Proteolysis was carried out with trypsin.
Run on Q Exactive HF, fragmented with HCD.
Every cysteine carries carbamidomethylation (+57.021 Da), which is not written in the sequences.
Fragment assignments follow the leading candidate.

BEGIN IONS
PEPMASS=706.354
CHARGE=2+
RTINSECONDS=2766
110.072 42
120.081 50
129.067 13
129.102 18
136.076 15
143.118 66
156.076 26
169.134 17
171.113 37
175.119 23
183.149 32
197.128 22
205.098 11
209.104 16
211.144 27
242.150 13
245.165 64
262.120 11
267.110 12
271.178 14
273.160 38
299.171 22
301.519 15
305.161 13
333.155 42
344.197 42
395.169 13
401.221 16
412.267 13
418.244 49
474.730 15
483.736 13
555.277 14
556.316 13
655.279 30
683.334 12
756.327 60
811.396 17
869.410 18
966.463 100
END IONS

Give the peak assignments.
- y1 +H, 156.076
- y6, 655.279
- y7 +T, 756.327
- y8 +L, 869.410
- y9 +P, 966.463
- y9++, 483.736
- b2 +GI, 171.113
- b3 +A, 242.150
- b4 +G, 299.171
- y2-NH3, 267.110
- y3-NH3, 395.169
- y9-H2O++, 474.730
- a2, 143.118
- a4, 271.178
- int AG, 129.067
- int PL-CO, 183.149
- int GF, 205.098
- int PL, 211.144
- int PLTGGE, 555.277
- Imm-H, 110.072
- Imm-F, 120.081

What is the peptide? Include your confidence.
GIAGFPLTGGEQQH
ID confidence: 0.99
Competing matches: none found

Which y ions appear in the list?
y1, y6, y7, y8 and y9.